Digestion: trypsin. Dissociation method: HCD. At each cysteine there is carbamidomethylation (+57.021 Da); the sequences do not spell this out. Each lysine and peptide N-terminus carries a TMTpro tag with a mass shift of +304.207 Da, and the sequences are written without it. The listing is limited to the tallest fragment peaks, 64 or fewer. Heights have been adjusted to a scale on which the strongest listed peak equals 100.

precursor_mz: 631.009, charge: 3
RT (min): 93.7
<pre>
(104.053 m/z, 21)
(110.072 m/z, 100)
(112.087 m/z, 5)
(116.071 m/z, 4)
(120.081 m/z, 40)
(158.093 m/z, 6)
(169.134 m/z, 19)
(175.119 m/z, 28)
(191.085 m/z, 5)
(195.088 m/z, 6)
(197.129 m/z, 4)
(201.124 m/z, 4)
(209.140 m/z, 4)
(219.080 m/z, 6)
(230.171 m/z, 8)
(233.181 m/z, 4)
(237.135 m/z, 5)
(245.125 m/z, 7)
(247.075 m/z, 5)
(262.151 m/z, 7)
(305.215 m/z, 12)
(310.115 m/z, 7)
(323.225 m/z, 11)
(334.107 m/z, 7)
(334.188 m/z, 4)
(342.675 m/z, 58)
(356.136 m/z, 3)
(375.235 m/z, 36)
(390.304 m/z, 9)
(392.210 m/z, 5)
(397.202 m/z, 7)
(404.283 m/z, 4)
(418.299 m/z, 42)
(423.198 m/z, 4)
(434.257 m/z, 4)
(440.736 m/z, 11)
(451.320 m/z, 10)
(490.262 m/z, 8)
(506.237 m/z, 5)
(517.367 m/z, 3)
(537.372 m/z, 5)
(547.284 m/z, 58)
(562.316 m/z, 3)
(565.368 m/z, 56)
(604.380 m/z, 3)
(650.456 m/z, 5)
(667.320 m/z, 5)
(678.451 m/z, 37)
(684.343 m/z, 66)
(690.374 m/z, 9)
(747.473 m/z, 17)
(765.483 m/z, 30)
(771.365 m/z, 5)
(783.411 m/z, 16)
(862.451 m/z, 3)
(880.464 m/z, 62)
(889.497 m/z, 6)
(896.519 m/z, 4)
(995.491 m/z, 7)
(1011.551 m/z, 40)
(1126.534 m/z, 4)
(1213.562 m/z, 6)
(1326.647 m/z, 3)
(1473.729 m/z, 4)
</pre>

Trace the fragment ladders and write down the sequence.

With a charge of 3+, the precursor at m/z 631.009 amounts to 1890.005 Da as a neutral molecule.

Beginning at water plus a proton (19.018), read the y ions from the C-terminus:
y1 175.119: +156.101 = R
y2 262.151: +87.032 = S
y3 375.235: +113.084 = L/I
y4 490.262: +115.027 = D
y5 547.284: +57.022 = G
y6 684.343: +137.059 = H
y7 783.411: +99.068 = V
y8 880.464: +97.053 = P
y9 995.491: +115.027 = D
y10 1126.534: +131.043 = M
y11 1213.562: +87.028 = S
y12 1326.647: +113.085 = L/I
y13 1473.729: +147.082 = F
From the last y ion to the whole peptide (MH+): 417.28 = L/I with the terminal +304.21

b series, N-terminal residue first, counted from a proton (1.007):
b1 418.299: +417.292 = L/I with the terminal +304.21
b2 565.368: +147.069 = F
b3 678.451: +113.083 = L/I
b4 765.483: +87.032 = S
b5 896.519: +131.036 = M
b6 1011.551: +115.032 = D

The match is the peptide LFLSMDPVHGDISR. Its calculated mass is 1889.999 Da. The masses do not tell L from I, so that choice is not read from the ladders.

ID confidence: confident, 99%
Fragment matches: 104.053 -> immonium M; 110.072 -> immonium H; 112.087 -> immonium R-NH3; 120.081 -> immonium F; 158.093 -> y1-NH3; 169.134 -> int. PV-CO; 175.119 -> y1; 191.085 -> int. SM-CO; 195.088 -> int. HG; 197.129 -> int. PV; 201.124 -> int. LS; 209.140 -> int. VH-CO; 219.080 -> int. SM; 237.135 -> int. VH; 245.125 -> y2-NH3; 247.075 -> int. MD; 262.151 -> y2; 305.215 -> intact tag; 310.115 -> int. HGD; 334.107 -> int. SMD; 334.188 -> int. PVH; 342.675 -> y6²⁺; 375.235 -> y3; 390.304 -> a1; 392.210 -> y7²⁺; 418.299 -> b1; 423.198 -> int. HGDI; 440.736 -> y8²⁺; 490.262 -> y4; 506.237 -> int. PVHGD; 537.372 -> a2; 547.284 -> y5; 565.368 -> b2; 650.456 -> a3; 667.320 -> y6-NH3; 678.451 -> b3; 684.343 -> y6; 747.473 -> b4-H2O; 765.483 -> b4; 783.411 -> y7; 862.451 -> y8-H2O; 880.464 -> y8; 896.519 -> b5; 995.491 -> y9; 1011.551 -> b6; 1126.534 -> y10; 1213.562 -> y11; 1326.647 -> y12; 1473.729 -> y13